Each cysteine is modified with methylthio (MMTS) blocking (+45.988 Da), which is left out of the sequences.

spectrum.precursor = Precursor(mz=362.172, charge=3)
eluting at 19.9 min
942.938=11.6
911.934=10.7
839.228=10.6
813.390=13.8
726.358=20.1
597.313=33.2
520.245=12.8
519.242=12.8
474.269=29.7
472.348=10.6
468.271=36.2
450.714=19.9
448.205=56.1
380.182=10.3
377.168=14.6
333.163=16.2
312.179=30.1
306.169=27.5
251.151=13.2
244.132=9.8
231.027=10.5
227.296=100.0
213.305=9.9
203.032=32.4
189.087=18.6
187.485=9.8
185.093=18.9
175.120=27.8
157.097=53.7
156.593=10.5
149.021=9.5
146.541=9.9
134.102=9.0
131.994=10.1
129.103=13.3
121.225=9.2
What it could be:
1) SPSSEEGVHR (0.99)
Modified residues: none
Monoisotopic mass: 1083.4945 Da
Intensity explained: 39%
Interpreted peaks:
942.938=11.6 ?
911.934=10.7 ?
839.228=10.6 ?
813.390=13.8 y7
726.358=20.1 y6
597.313=33.2 y5
520.245=12.8 ?
519.242=12.8 ?
474.269=29.7 ?
472.348=10.6 ?
468.271=36.2 y4
450.714=19.9 y8^2
448.205=56.1 ?
380.182=10.3 ?
377.168=14.6 ?
333.163=16.2 y9^3
312.179=30.1 y2
306.169=27.5 ?
251.151=13.2 ?
244.132=9.8 a3
231.027=10.5 ?
227.296=100.0 ?
213.305=9.9 ?
203.032=32.4 ?
189.087=18.6 ?
187.485=9.8 ?
185.093=18.9 b2
175.120=27.8 y1
157.097=53.7 a2
156.593=10.5 y2^2
149.021=9.5 ?
146.541=9.9 ?
134.102=9.0 ?
131.994=10.1 ?
129.103=13.3 ?
121.225=9.2 ?

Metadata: Taxonomy: Arabidopsis thaliana. Sample conditions: strain: Col-0; material: seedlings, 7-day-old; extract: streptavidin pull-down of biotinylated proteins, on-bead trypsin digest. Digestion was done with trypsin. Measured on Orbitrap Exploris 480 (HCD).